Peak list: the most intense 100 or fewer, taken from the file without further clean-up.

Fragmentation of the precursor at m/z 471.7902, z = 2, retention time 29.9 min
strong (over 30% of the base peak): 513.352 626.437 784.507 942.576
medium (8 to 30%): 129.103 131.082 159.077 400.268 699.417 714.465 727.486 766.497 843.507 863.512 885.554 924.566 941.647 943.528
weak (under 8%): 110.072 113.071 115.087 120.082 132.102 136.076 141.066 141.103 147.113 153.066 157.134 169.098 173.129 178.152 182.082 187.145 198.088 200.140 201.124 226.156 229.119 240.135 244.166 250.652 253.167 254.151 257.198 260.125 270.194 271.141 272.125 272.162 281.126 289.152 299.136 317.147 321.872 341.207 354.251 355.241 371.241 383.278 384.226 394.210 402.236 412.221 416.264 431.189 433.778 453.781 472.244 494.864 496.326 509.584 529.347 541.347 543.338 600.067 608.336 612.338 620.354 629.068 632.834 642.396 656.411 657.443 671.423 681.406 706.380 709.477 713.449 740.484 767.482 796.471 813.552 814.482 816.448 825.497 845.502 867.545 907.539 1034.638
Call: GTGTLLRPK
Est. probability: 99%
Mods: none | Molecular formula: C41H75N13O12 | Calculated mass: 941.5658 Da | Cleavages seen: 8 of 8 | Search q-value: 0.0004 | Order taken from the database: none
Fragment ions: y1-H2O at 129.103 | a2 at 131.082 | b2-H2O at 141.066 | y1 at 147.113 | b2 at 159.077 | b3-H2O at 198.088 | y2-H2O at 226.156 | y2 at 244.166 | int GTL-H2O at 254.151 | int TGT at 260.125 | int LR at 270.194 | int GTL at 272.162 | a4 at 289.152 | b4-H2O at 299.136 | b4 at 317.147 | b7-H2O++ at 341.207 | y6-H2O++ at 355.241 | int LLR at 383.278 | y3 at 400.268 | b5-H2O at 412.221 | y4-NH3 at 496.326 | y4 at 513.352 | y5 at 626.437 | a7 at 671.423 | b7-H2O at 681.406 | b7 at 699.417 | y6-H2O at 709.477 | y6 at 727.486 | y7-H2O at 766.497 | y7-NH3 at 767.482 | y7 at 784.507 | b8 at 796.471 | y8-H2O at 867.545 | y8 at 885.554 | parent at 942.576

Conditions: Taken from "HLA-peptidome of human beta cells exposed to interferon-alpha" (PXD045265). The sample analysed here came from Homo sapiens. Sample details: strain: ECN90 beta-cell line; material: pancreatic beta cells; treatment: interferon-alpha; fraction: even HPLC fractions pool. Digestion protocol: none (no protease). The instrument used was Q Exactive HF.